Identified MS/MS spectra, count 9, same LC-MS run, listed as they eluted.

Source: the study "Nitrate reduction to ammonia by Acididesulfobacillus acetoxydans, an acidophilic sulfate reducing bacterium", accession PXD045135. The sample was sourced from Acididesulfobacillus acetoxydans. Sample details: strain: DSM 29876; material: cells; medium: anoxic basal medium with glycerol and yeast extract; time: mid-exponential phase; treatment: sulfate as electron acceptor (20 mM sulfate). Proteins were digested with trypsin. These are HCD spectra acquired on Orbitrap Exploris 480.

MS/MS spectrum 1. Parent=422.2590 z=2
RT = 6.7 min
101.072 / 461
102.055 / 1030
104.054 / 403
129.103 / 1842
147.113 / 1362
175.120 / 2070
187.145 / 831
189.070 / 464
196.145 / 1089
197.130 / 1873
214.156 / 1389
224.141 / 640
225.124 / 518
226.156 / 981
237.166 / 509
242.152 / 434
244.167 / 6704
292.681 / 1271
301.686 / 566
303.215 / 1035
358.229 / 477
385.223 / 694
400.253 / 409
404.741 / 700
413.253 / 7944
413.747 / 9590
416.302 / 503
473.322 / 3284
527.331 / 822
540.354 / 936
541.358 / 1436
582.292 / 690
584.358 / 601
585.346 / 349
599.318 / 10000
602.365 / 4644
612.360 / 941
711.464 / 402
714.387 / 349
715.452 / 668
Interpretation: QLEGLKR (99%)
Molecular formula: C36H66N12O11
Order not shown by the fragments: none
Ions assigned: 413.747 precursor-NH3^2, 413.253 precursor-H2O^2, 602.365 y5, 473.322 y4, 175.120 y1, 214.156 a2, 292.681 y5-H2O^2, 303.215 y2, 102.055 immonium E, 715.452 y6, 224.141 b2-H2O, 584.358 y5-H2O, 301.686 y5^2, 225.124 b2-NH3, 237.166 y4^2, 416.302 y3, 358.229 y6^2, 101.072 a1, 242.152 b2

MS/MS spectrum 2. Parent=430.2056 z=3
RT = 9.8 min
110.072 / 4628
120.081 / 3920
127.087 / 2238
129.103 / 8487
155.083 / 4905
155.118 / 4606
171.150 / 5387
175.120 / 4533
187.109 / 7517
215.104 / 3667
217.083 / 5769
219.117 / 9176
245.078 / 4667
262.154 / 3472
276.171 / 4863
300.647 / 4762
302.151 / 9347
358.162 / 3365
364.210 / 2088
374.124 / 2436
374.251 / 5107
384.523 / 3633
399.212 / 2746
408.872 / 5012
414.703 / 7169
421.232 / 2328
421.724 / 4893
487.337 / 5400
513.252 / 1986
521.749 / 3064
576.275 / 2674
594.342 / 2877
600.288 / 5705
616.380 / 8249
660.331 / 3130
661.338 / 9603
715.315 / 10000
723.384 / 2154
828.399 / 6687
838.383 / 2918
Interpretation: M[+15.9949]VDVLDSNHSR (99%)
Molecular formula: C51H85N17O20S
Order not shown by the fragments: M1-V2, D3-V4
Ions assigned: 715.315 y6, 219.117 a2, 414.703 y7^2, 828.399 y7, 600.288 y5, 408.872 precursor-CH4SO^3, 300.647 y5^2, 110.072 immonium H, 175.120 y1, 262.154 y2, 358.162 y6^2, 521.749 y9^2, 399.212 y3, 513.252 y4

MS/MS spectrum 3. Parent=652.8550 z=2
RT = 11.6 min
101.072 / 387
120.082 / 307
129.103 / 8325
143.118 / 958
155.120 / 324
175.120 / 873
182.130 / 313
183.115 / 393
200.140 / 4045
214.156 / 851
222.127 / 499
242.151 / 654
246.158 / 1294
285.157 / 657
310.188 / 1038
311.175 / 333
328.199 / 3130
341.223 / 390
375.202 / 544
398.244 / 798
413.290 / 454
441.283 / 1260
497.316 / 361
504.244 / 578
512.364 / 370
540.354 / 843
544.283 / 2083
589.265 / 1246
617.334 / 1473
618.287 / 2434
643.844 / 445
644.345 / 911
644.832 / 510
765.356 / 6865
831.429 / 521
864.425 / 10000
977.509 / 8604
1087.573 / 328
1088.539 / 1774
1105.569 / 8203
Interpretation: AKQIVFNEEAR (99%)
Molecular formula: C57H93N17O18
Order not shown by the fragments: none
Ions assigned: 864.425 y7, 977.509 y8, 1105.569 y9, 765.356 y6, 200.140 b2, 328.199 b3, 618.287 y5, 544.283 y9-H2O^2, 1088.539 y9-NH3, 617.334 y10^2, 246.158 y2, 441.283 b4, 310.188 b3-H2O, 644.345 precursor-NH3^2, 175.120 y1, 214.156 internal QI-CO, 540.354 b5, 242.151 internal QI, 504.244 y4, 375.202 y3, 413.290 a4, 643.844 precursor-H2O^2, 183.115 b2-NH3, 341.223 internal QIV, 101.072 immonium Q, 311.175 b3-NH3, 182.130 b2-H2O, 120.082 immonium F

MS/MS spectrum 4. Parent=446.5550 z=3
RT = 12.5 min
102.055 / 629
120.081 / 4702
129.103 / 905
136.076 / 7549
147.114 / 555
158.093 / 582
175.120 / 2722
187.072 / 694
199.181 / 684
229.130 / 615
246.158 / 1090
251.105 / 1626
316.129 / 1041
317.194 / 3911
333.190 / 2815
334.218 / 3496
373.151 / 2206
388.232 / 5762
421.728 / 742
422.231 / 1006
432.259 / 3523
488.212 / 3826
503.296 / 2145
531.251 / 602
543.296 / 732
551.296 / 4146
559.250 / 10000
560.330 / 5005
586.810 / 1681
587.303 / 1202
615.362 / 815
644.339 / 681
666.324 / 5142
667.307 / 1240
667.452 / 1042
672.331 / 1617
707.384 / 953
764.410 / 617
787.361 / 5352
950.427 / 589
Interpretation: SREDAIDYAAAR (99%)
Molecular formula: C55H88N18O21
Order not shown by the fragments: S1-D4
Ions assigned: 559.250 b5, 136.076 immonium Y, 388.232 y4, 787.361 b7, 666.324 y6, 551.296 y5, 317.194 y3, 488.212 b4, 175.120 y1, 672.331 b6, 246.158 y2, 644.339 a6, 102.055 immonium E, 229.130 y2-NH3, 531.251 a5, 950.427 b8, 158.093 y1-NH3
Likely interfering peptide: EGFGAVSAR, 2+, precursor 447.23. Ions: 187.072 b2, 333.190 y3, 432.259 y4, 503.296 y5, 707.384 y7, 764.410 y8

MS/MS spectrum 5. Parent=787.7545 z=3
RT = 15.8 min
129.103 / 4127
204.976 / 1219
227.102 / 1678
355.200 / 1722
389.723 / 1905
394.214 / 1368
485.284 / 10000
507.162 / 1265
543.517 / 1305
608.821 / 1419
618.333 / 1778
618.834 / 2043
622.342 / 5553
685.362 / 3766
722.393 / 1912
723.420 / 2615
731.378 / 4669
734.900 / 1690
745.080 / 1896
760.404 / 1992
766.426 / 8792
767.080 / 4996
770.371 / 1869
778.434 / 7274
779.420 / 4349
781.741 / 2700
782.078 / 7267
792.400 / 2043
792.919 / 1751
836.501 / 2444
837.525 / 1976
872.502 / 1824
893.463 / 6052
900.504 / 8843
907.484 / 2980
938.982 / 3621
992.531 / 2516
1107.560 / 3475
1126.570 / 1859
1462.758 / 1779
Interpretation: ERIM[+15.9949]AAVLPEKDVDGVHPVNR (90%)
Molecular formula: C101H169N31O32S
Order not shown by the fragments: E1-V7, P9-E10, G15-V16, P18-R21
Ions assigned: 485.284 y4, 900.504 b8, 778.434 y7, 782.078 precursor-NH3^3, 893.463 y8, 622.342 y5, 731.378 y13^2, 779.420 y14-NH3^2, 685.362 b12^2, 938.982 b17^2, 1107.560 y10, 781.741 precursor-H2O^3, 723.420 b7-CH4SO, 992.531 y9, 836.501 b8-CH4SO, 618.834 b11-H2O^2, 792.400 b14^2, 389.723 y7^2, 872.502 a8, 618.333 y11^2, 355.200 internal PEK, 734.900 b13^2, 227.102 internal PE, 394.214 b7^2

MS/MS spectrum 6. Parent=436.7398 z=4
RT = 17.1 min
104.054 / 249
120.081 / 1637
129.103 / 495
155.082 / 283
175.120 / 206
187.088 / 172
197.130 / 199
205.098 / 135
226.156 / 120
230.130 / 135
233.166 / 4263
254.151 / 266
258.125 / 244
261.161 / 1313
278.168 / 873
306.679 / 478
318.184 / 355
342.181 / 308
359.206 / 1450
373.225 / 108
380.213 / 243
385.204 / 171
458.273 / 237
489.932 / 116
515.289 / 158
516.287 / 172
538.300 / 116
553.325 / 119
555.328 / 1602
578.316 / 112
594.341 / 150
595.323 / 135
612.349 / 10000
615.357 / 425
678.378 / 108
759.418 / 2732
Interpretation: MKESLTMKEIHQIR (90%)
Molecular formula: C74H130N22O22S2
Order not shown by the fragments: K2-E3, S4-L5, T6-I10, H11-I13
Ions assigned: 104.054 immonium M, 175.120 y1, 553.325 y4, 538.300 y13^3, 578.316 y9^2, 678.378 y11^2
Likely interfering peptide: IFGPVPSR, 2+, precursor 436.76. Ions: 261.161 b2, 318.184 b3, 359.206 y3, 458.273 y4, 555.328 y5, 612.349 y6, 759.418 y7

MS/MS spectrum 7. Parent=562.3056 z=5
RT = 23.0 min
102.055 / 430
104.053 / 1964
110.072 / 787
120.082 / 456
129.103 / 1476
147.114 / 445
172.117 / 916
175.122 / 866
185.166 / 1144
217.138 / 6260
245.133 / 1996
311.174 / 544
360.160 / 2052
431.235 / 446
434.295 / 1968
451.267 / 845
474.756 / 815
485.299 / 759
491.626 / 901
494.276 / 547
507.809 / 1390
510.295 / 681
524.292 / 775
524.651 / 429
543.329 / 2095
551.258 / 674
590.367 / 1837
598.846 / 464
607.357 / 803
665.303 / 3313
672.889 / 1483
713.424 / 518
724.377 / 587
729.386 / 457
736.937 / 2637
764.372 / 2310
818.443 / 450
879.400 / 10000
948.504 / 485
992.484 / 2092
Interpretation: EGGIGIIHKNMSIDEQALEVDRVKR (90%)
Molecular formula: C119H203N37O39S
Order not shown by the fragments: E1-S12, D14-E15, E19-K24
Ions assigned: 543.329 y9^2, 104.053 immonium M, 507.809 y8^2, 175.122 y1, 451.267 y7^2, 607.357 y10^2, 110.072 immonium H, 524.292 y13^3, 724.377 b14-H2O^2, 598.846 y10-NH3^2, 729.386 y12^2, 102.055 a1
Likely interfering peptide: MLDVNNFDR, 2+, precursor 562.27. Ions: 245.133 b2, 360.160 b3, 551.258 y4, 665.303 y5, 764.372 y6, 879.400 y7, 992.484 y8

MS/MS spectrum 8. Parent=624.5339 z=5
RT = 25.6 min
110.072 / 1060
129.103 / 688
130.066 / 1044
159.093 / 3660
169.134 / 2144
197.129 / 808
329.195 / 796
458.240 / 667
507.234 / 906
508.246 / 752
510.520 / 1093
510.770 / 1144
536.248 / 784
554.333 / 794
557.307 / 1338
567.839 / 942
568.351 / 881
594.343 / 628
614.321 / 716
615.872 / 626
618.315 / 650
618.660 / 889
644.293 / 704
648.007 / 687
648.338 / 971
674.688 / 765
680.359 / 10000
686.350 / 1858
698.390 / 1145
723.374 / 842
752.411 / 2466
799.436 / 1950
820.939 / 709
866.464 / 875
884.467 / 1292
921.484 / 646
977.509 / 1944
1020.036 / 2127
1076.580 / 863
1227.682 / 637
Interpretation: LGTQGLQWPVPTAEHPGTKFLHEGKFSR (90%)
Molecular formula: C143H216N40O39
Order not shown by the fragments: L1-Q7, P9-V10, A13-E14, P16-H22, G24-R28
Ions assigned: 680.359 y18^3, 159.093 immonium W, 752.411 y13^2, 169.134 internal PV-CO, 1020.036 y18^2, 799.436 b22^3, 884.467 b8, 698.390 b7, 110.072 immonium H, 648.338 y17^3+i, 866.464 b8-H2O, 723.374 y6, 197.129 internal PV, 536.248 internal PTAEH, 614.321 y16^3, 820.939 y14^2, 648.007 y17^3, 594.343 y5

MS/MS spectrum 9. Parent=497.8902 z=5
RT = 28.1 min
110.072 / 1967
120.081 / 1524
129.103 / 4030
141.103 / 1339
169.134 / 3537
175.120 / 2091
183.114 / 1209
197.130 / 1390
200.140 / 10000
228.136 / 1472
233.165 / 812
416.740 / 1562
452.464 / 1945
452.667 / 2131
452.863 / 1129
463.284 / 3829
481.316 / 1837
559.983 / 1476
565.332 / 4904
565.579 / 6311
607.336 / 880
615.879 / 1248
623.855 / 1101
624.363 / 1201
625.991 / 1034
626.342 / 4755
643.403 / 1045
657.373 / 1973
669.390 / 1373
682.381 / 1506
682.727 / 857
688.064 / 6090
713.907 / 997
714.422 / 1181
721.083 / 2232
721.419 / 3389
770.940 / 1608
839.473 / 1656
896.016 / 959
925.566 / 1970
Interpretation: NIPVGTLLHNIEMKPGKGAQLVR (90%)
Molecular formula: C110H189N33O30S
Order not shown by the fragments: N1-I2, G5-L7, N10-I11, E12-K14, P15-K17, G18-V22
Ions assigned: 200.140 a2, 688.064 y19^3, 463.284 y9^2, 169.134 internal PV-CO, 721.419 y20^3+i, 721.083 y20^3, 452.667 y21^5+i, 175.120 y1, 657.373 y12^2, 925.566 y9, 110.072 immonium H, 452.464 y21^5, 839.473 y15^2, 770.940 y14^2, 559.983 y15^3, 228.136 b2, 197.130 internal PV, 643.403 y6, 896.016 y16^2